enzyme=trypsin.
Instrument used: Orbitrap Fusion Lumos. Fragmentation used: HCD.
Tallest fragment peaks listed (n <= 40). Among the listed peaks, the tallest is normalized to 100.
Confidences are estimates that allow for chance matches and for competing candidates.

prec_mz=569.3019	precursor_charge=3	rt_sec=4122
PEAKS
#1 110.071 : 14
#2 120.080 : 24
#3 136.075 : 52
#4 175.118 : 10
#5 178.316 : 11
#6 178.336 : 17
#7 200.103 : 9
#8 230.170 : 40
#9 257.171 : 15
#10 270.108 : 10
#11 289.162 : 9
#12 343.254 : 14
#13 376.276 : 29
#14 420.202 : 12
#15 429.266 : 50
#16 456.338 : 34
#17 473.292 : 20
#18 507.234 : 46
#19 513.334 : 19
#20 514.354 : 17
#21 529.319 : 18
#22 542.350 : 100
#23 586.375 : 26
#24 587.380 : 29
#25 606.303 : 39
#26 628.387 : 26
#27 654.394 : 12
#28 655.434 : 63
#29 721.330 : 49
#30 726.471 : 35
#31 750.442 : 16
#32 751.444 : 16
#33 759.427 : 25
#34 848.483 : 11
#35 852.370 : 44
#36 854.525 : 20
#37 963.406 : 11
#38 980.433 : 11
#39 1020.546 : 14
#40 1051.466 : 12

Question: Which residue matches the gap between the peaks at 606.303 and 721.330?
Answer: gap=115.027; residue=aspartate (D); residue mass=115.027

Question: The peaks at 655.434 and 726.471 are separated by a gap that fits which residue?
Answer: Observed 71.037, residue mass 71.037, matched to alanine (A).

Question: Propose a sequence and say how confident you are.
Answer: [+229.1629]-AQLLAQMDVSMGGR
Estimated confidence: almost certain
Competing matches: none found

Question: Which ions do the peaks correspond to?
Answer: 175.118 y1, 200.103 internal AQ, 230.170 cleaved tag, 289.162 y3, 420.202 y4, 429.266 b2, 507.234 y5, 514.354 a3, 542.350 b3, 606.303 y6, 655.434 b4, 721.330 y7, 726.471 b5, 852.370 y8, 854.525 b6, 963.406 y9-NH3, 980.433 y9, 1051.466 y10

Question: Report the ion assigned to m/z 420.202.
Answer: The peak at m/z 420.202 is assigned to y4, which represents the last 4 residues (MGGR), charge 1+.